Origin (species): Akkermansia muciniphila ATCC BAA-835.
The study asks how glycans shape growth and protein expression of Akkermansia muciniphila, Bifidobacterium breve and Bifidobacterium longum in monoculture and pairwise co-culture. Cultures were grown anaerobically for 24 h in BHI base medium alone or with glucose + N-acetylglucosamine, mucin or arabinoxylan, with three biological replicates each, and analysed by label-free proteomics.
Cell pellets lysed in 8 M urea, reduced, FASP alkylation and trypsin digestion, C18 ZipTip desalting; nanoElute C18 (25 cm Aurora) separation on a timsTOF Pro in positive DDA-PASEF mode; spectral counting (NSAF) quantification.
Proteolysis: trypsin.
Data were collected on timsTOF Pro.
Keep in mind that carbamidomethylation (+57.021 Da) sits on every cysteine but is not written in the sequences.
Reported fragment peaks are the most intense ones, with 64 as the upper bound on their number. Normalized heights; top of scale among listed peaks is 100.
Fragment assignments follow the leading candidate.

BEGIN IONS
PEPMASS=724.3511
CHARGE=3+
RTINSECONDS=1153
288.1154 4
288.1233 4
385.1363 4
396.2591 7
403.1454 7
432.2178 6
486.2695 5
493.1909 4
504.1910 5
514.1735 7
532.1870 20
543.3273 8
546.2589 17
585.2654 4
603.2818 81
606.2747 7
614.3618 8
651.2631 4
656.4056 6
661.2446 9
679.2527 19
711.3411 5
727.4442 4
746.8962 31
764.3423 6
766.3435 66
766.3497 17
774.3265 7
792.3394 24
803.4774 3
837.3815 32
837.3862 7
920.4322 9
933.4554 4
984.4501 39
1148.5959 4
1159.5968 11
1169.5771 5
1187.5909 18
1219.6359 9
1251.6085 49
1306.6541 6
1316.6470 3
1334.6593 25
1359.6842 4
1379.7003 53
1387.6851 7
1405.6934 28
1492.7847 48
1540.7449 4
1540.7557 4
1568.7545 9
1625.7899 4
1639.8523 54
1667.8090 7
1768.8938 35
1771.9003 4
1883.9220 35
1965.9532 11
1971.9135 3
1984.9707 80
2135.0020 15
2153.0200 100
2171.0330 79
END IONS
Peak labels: y5 (603.28) | y17 (1984.97) | precursor (2171.03) | y14 (1639.85) | y12 (1379.70) | y11 (1251.61) | y13 (1492.78) | y8 (984.45) | y16 (1883.92) | y15 (1768.89) | y13 2+ (746.90) | b13 (1405.69) | b12 (1334.66) | b7 (792.34) | b5 (532.19) | b6 (679.25) | b11 (1187.59) | y4 (546.26) | y6 (766.35) | a11 (1159.60) | b6-H2O (661.24) | b14 (1568.75) | b8 (920.43) | b4 (403.15) | b13-H2O (1387.69) | y7 (837.39) | b7-H2O (774.33) | internal LKPG (396.26) | b5-H2O (514.17) | y3 (432.22) | a7 (764.34) | a5 (504.19) | b11-H2O (1169.58) | internal PGIFA (486.27) | b3 (288.12) | internal TDEF (493.19) | a14 (1540.76) | y16-H2O 2+ (933.46) | b4-H2O (385.14) | a6 (651.26) | b15 (1625.79) | b12-H2O (1316.65)
Peptide: GETDEFLKPGIFAYGNEQR, probability 99%
Molecular formula: C97H143N25O32; Calculated mass: 2170.0331 Da; Cleavages seen: 13 of 18; Source protein: 2,3-bisphosphoglycerate-independent phosphoglycerate mutase (gpmI, B2UMU5); Location: 232-250; Organism: Akkermansia muciniphila; Observed mass: 2170.031 Da; Order not fixed by the main ion series: G1-E2, P9-I11, E17-R19